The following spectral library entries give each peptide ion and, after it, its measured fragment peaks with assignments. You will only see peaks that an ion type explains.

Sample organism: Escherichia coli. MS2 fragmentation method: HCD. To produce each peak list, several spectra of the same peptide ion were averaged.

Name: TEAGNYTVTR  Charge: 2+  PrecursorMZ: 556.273
* 102.055:404 = immonium E
* 136.076:670 = immonium Y
* 175.119:1421 = y1+
* 203.103:6851 = a2+
* 213.087:357 = b2-H2O+
* 231.098:5586 = b2+
* 243.109:526 = internal-AGN
* 276.167:695 = y2+
* 302.134:824 = b3+
* 375.236:612 = y3+
* 476.282:1996 = y4+
* 547.268:537 = parent-H2O++
* 639.344:1990 = y5+
* 753.388:1109 = y6+
* 810.410:4221 = y7+
* 881.447:10000 = y8+
* 1010.482:526 = y9+
Estimated confidence: 0.99

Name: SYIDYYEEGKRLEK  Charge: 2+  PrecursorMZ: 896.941
* 129.102:1554 = y1-H2O+
* 130.087:638 = y1-NH3+
* 136.076:1984 = immonium Y
* 147.113:1245 = y1+
* 223.108:8386 = a2+
* 251.103:10000 = b2+
* 276.155:764 = y2+
* 364.186:1592 = b3+
* 389.241:1262 = y3+
* 461.207:576 = b4-H2O+
* 479.213:3836 = b4+
* 545.340:2209 = y4+
* 614.286:1052 = a5+
* 624.272:601 = b5-H2O+
* 642.283:1287 = b5+
* 648.839:840 = y10-H2O++
* 657.837:5118 = y10++
* 715.351:3577 = y11++
* 730.454:3158 = y6+
* 763.388:717 = y12-NH3++
* 771.891:5481 = y12++
* 823.885:1940 = b13++
* 853.435:1245 = y13++
* 859.498:3079 = y7+
* 887.933:4224 = parent-H2O++
* 988.538:4511 = y8+
* 1151.601:5889 = y9+
* 1314.674:3324 = y10+
* 1429.692:4983 = y11+
* 1542.782:1447 = y12+
Estimated confidence: 0.99

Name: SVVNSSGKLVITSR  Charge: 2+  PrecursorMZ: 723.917
* 159.114:6606 = a2+
* 175.120:2367 = y1+
* 186.125:908 = internal-GK
* 187.109:10000 = b2+
* 214.120:1732 = internal-VN
* 286.178:2598 = b3+
* 363.202:2470 = y3+
* 476.286:3010 = y4+
* 524.314:1725 = y10++
* 572.334:888 = y11-H2O++
* 575.355:2513 = y5+
* 581.337:5057 = y11++
* 622.361:1005 = y12-NH3++
* 630.871:8653 = y12++
* 688.442:3796 = y6+
* 714.912:1307 = parent-H2O++
* 715.413:2249 = parent-NH3++
* 816.537:894 = y7+
* 873.557:3441 = y8+
* 960.592:4175 = y9+
* 1047.620:4376 = y10+
* 1144.638:1060 = y11-NH3+
* 1161.667:5666 = y11+
* 1260.736:2033 = y12+
Estimated confidence: 0.99